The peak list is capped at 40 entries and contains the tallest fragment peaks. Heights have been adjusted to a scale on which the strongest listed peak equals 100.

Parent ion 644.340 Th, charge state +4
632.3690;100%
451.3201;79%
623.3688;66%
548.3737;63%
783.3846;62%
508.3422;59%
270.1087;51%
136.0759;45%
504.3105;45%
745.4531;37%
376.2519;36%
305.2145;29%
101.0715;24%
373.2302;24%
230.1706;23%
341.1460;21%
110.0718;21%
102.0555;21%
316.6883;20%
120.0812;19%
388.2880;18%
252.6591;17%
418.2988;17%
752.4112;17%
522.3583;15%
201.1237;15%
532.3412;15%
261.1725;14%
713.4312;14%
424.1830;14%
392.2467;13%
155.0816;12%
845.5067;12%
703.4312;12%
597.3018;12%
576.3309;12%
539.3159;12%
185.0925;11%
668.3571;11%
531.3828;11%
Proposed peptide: [TMTpro]-AQQIC[Carbamidomethyl]TVLYPGDATEN[Deamidated]GK[TMTpro]
ID confidence: 0.99
Competing matches: none close
Modifications: a TMTpro tag on the N-terminus, carbamidomethylation on C5, deamidation on N16 and a TMTpro tag on K18 | Formula: C99[13C]14H182N24[15N]4O37S | Share of listed intensity explained: 60% | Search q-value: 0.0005 | Precursor neutral mass: 2573.331 Da | Order not shown by the fragments: C5-Y9, P10-T14
Ions assigned: 632.3690 b3 | 451.3201 y1 | 623.3688 y3 | 508.3422 y2 | 270.1087 int(PGD) | 136.0759 imm(Y) | 504.3105 b2 | 745.4531 b4 | 376.2519 b1 | 305.2145 whole tag | 101.0715 imm(Q) | 341.1460 int(PGDA) | 102.0555 imm(E) | 752.4112 y4 | 201.1237 int(TV) | 155.0816 int(PG) | 597.3018 y9 2+

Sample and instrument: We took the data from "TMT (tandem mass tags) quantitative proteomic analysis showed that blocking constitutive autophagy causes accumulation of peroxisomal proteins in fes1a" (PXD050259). Source species: Arabidopsis thaliana. The study asks how autophagy contributes to acquired thermotolerance in Arabidopsis lacking the HSP70 co-chaperone FES1a. atg7 and atg7 fes1a seedlings were heat-acclimated, exposed to lethal heat stress and allowed to recover for 24 h, with unstressed seedlings as controls, in three biological replicates. Proteomes were compared by TMT quantitative proteomics. Recorded for this sample: material: seedlings; medium: MS solid medium. Enzymatic digestion was performed using trypsin. The spectra come from Q Exactive HF, and fragmentation was by HCD.